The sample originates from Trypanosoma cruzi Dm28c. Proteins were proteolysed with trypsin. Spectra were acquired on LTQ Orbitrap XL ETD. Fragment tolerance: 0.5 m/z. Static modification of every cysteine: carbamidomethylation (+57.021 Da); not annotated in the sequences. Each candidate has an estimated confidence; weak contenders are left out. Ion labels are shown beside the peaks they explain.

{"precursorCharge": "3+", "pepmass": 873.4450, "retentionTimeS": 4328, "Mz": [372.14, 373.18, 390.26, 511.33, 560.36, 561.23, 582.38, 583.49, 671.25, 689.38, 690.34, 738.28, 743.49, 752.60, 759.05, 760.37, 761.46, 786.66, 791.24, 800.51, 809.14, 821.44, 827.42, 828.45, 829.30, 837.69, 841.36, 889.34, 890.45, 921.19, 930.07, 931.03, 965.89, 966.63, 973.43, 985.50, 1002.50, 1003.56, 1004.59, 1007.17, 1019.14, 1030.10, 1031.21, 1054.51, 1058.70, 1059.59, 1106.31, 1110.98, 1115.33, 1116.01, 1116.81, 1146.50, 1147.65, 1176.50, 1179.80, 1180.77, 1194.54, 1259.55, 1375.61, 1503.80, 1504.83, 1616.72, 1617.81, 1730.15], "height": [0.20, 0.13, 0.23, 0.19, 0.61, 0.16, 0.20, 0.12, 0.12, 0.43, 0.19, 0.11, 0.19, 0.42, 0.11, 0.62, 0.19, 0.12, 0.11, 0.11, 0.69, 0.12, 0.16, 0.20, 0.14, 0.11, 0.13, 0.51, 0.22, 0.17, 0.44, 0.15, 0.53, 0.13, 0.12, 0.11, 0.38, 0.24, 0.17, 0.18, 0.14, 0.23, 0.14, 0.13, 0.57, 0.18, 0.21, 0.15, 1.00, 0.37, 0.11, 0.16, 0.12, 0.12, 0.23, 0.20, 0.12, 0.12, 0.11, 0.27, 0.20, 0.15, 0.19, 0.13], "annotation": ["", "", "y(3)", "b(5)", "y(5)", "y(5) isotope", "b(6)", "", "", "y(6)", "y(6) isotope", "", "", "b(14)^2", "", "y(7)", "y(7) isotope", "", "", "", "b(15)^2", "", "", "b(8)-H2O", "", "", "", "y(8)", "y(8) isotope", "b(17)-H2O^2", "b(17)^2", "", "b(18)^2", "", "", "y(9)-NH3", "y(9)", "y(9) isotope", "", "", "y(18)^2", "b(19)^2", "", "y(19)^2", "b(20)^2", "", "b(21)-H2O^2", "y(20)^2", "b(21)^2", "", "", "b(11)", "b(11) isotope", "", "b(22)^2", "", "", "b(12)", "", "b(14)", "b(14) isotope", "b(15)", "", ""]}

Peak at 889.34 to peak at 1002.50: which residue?
Peak-to-peak difference 113.16; matches leucine or isoleucine (L/I), residue mass 113.08.

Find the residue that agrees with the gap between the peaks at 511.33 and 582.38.
Gap 71.05: alanine (A), residue mass 71.04.

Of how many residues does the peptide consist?
The peptide has 24 residues.

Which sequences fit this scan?
LQGVIATYDGQLDELLEAEGIENK 99%

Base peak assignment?
The peak at m/z 1115.33 comes from b(21)^2, that is, the first 21 residues (LQGVIATYDGQLDELLEAEGI), charge 2+.

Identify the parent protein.
Flagellar attachment zone protein 1 conserved domain-containing protein (TCDM_00046, V5BXV4), residues 839 to 862.

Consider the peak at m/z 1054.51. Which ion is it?
You are looking at y(19)^2 at m/z 1054.51, which corresponds to the last 19 residues (ATYDGQLDELLEAEGIENK), charge 2+.

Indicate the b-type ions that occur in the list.
b5, b6, b11, b12, b14, b15, b17, b18, b19, b20, b21 and b22.